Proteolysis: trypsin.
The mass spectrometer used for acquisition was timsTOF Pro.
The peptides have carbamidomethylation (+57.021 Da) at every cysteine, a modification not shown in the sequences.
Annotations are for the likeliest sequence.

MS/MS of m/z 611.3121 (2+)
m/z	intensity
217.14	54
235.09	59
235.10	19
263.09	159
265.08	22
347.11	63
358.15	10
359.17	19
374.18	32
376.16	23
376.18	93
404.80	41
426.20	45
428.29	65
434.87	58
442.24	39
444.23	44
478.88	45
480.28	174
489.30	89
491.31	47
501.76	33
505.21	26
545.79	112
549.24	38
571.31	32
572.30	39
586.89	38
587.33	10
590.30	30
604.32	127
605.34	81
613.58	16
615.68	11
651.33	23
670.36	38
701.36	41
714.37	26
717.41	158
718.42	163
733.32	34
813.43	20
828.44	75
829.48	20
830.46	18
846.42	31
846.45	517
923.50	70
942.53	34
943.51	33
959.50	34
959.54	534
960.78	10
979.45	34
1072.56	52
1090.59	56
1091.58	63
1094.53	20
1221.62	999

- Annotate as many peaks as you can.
  y4 at 489.30; y5 +D at 604.32; y6 +L at 717.41; y7 +E at 846.45; y8 +I at 959.54; y8²⁺ at 480.28; y9 +M at 1090.59; y9²⁺ at 545.79; b2 +MM at 263.09; b4 +IE at 505.21; b6 +LD at 733.32; y7-H2O at 828.44; y8-NH3 at 942.53; y9-H2O at 1072.56; b3-H2O at 358.15; a2 at 235.10; precursor at 1221.62; int(MIE) at 374.18; y9 13C at 1091.58

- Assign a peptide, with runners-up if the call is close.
  MMIELDDKVK, probability 0.99

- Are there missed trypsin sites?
  Number missed: 1, directly after K8.

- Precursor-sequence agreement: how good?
  The theoretical value, m/z 611.3145, yields a relative error of -4.0 ppm.

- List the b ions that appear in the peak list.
  b2, b4 and b6.

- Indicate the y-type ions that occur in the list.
  y4, y5, y6, y7, y8 and y9.